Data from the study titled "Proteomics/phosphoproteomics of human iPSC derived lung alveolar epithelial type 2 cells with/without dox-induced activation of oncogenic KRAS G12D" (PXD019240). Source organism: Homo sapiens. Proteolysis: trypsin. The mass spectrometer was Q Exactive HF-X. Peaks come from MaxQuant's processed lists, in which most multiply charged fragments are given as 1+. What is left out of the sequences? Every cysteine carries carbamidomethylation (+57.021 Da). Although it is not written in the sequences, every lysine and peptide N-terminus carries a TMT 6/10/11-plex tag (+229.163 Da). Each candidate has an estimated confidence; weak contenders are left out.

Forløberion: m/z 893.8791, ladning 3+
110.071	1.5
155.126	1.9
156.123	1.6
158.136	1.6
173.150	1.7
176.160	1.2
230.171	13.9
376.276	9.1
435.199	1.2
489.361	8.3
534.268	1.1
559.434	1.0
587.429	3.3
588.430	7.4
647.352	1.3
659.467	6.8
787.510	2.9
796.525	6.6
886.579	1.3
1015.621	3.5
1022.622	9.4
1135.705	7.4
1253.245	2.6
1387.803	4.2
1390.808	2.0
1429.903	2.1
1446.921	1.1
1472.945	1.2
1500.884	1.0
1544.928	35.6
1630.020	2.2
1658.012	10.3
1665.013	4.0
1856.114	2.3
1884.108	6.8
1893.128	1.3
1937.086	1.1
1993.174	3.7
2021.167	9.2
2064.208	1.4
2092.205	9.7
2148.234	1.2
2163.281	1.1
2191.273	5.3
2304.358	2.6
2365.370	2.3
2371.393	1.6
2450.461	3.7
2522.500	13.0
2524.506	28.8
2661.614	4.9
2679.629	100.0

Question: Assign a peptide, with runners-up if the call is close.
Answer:
#1 KAEVEGKDLPEHAVLK (prob. 0.99)

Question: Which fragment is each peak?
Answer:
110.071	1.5 [imm(H)]
155.126	1.9 [?]
156.123	1.6 [?]
158.136	1.6 [?]
173.150	1.7 [?]
176.160	1.2 [?]
230.171	13.9 [intact tag]
376.276	9.1 [y1]
435.199	1.2 [int. PEHA]
489.361	8.3 [y2]
534.268	1.1 [int. PEHAV]
559.434	1.0 [a1]
587.429	3.3 [b1]
588.430	7.4 [y3]
647.352	1.3 [int. PEHAVL]
659.467	6.8 [y4]
787.510	2.9 [b3]
796.525	6.6 [y5]
886.579	1.3 [b4]
1015.621	3.5 [b5]
1022.622	9.4 [y7]
1135.705	7.4 [y8]
1253.245	2.6 [?]
1387.803	4.2 [?]
1390.808	2.0 [?]
1429.903	2.1 [b7]
1446.921	1.1 [?]
1472.945	1.2 [?]
1500.884	1.0 [?]
1544.928	35.6 [b8]
1630.020	2.2 [a9]
1658.012	10.3 [b9]
1665.013	4.0 [y11]
1856.114	2.3 [a11]
1884.108	6.8 [b11]
1893.128	1.3 [y13]
1937.086	1.1 [?]
1993.174	3.7 [a12]
2021.167	9.2 [b12]
2064.208	1.4 [a13]
2092.205	9.7 [b13]
2148.234	1.2 [?]
2163.281	1.1 [a14]
2191.273	5.3 [b14]
2304.358	2.6 [b15]
2365.370	2.3 [?]
2371.393	1.6 [?]
2450.461	3.7 [?]
2522.500	13.0 [?]
2524.506	28.8 [?]
2661.614	4.9 [?]
2679.629	100.0 [parent]